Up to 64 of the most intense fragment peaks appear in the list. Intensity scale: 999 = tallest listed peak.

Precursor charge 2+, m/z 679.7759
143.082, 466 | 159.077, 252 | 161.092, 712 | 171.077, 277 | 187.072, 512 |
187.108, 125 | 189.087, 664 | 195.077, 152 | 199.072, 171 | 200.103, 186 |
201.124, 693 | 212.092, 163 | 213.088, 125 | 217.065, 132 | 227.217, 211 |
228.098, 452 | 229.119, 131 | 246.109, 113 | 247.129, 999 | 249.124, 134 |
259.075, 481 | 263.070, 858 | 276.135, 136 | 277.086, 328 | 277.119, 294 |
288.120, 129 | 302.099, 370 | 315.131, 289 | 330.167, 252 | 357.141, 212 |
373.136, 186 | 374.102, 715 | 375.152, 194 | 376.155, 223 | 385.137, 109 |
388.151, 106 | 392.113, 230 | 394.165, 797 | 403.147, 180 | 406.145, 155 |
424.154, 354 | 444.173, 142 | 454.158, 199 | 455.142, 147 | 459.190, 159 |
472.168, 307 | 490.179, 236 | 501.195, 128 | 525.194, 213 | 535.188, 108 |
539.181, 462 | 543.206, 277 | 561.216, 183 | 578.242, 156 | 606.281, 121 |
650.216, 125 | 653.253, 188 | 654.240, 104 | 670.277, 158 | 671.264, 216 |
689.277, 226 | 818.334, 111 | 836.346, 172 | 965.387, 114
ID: STGEDAQFEM[+15.9949]DI (99%)
Calculated monoisotopic mass: 1357.5344 Da
Precursor error: +2.1 ppm
Intensity explained: 59%
Bond coverage: 9 of 11
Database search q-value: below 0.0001
Source protein: Eukaryotic translation initiation factor 4E-binding protein 1 (eif4ebp1, Q6PFS8)
Order taken from the database: S1-T2, D11-I12
Fragment ions:
143.082, 466 (none) | 159.077, 252 (none) | 161.092, 712 (a2+) | 171.077, 277 (b2-H2O+) | 187.072, 512 (none) |
187.108, 125 (none) | 189.087, 664 (b2+) | 195.077, 152 (none) | 199.072, 171 (none) | 200.103, 186 (none) |
201.124, 693 (none) | 212.092, 163 (none) | 213.088, 125 (none) | 217.065, 132 (none) | 227.217, 211 (none) |
228.098, 452 (b3-H2O+) | 229.119, 131 (y2-H2O+) | 246.109, 113 (b3+) | 247.129, 999 (y2+) | 249.124, 134 (none) |
259.075, 481 (none) | 263.070, 858 (none) | 276.135, 136 (none) | 277.086, 328 (none) | 277.119, 294 (none) |
288.120, 129 (TGE internal) | 302.099, 370 (GED internal) | 315.131, 289 (DAQ internal) | 330.167, 252 (y3-CH4SO+) | 357.141, 212 (b4-H2O+) |
373.136, 186 (GEDA internal) | 374.102, 715 (EM[+15.9949]D-H2O internal) | 375.152, 194 (b4+) | 376.155, 223 (y3-H2O+) | 385.137, 109 (none) |
388.151, 106 (none) | 392.113, 230 (EM[+15.9949]D internal) | 394.165, 797 (y3+) | 403.147, 180 (TGED internal) | 406.145, 155 (FEM[+15.9949]-H2O internal) |
424.154, 354 (FEM[+15.9949] internal) | 444.173, 142 (EDAQ internal) | 454.158, 199 (none) | 455.142, 147 (none) | 459.190, 159 (none) |
472.168, 307 (b5-H2O+) | 490.179, 236 (b5+) | 501.195, 128 (none) | 525.194, 213 (none) | 535.188, 108 (none) |
539.181, 462 (FEM[+15.9949]D internal) | 543.206, 277 (b6-H2O+) | 561.216, 183 (b6+) | 578.242, 156 (none) | 606.281, 121 (y5-CH4SO+) |
650.216, 125 (none) | 653.253, 188 (none) | 654.240, 104 (none) | 670.277, 158 (y5+) | 671.264, 216 (prec-NH3++) |
689.277, 226 (b7+) | 818.334, 111 (b8-H2O+) | 836.346, 172 (b8+) | 965.387, 114 (b9+)

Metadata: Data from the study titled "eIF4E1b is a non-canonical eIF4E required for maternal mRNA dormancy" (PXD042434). The sample material stems from Danio rerio. Proteolysis was carried out with trypsin. MS/MS fragmentation: HCD.